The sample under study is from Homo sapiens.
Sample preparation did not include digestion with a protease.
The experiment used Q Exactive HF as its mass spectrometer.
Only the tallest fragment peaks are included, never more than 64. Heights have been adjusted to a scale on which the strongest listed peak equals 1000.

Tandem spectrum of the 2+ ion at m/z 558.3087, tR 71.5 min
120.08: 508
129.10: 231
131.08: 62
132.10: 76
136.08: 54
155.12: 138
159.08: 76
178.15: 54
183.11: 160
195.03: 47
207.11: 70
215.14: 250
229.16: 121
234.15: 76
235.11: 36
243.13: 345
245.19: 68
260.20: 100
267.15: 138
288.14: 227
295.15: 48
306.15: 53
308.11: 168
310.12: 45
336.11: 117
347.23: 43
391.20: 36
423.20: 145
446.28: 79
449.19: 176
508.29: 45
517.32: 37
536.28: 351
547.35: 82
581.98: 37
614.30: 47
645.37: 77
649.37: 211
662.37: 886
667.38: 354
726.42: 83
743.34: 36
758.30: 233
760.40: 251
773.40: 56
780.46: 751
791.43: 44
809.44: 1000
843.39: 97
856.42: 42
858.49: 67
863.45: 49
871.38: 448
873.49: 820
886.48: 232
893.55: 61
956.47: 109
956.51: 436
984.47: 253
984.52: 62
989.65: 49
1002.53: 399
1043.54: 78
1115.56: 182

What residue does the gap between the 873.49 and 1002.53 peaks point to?
Observed difference: 129.04. Matching residue: glutamate (E). Residue mass: 129.04.

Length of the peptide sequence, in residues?
Peptide length = 9 residues.

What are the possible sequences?
IEIDQAWKI
Reliability: 99%

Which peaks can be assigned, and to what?
y7: 873.49
y8: 1002.53
b2: 243.13
y6: 760.40
a2: 215.14
y2: 260.20
y3: 446.28
y5: 645.37
y1: 132.10
b8: 984.52
b7: 856.42
y4: 517.32

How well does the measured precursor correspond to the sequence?
Against the calculated m/z of 558.3084, the error is +0.5 ppm.

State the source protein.
DnaJ homolog subfamily C member 24 (DNAJC24, Q6P3W2), residues 60 to 68.

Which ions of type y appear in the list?
y1, y2, y3, y4, y5, y6, y7 and y8.

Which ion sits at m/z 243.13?
The peak at m/z 243.13 comes from b2, that is, the first 2 residues (IE), charge 1+.